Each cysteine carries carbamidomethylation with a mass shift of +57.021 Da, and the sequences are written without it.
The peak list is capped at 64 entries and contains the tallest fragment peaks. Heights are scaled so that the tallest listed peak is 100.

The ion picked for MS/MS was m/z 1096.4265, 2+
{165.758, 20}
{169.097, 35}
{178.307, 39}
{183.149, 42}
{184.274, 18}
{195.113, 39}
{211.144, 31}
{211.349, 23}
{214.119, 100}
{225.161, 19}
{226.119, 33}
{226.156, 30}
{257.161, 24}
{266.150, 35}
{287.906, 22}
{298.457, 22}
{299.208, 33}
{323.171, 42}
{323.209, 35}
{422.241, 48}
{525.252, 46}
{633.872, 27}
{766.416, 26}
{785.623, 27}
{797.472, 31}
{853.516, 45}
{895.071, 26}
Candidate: unidentified

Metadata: The sample under study is from Homo sapiens. Sample details: strain: HEK293T; material: Myc-BRD4 immunoprecipitate gel band; genotype: overexpression of Myc-BRD4. Protease: trypsin. Tandem mass spectra were obtained on Orbitrap Fusion Lumos by means of HCD fragmentation.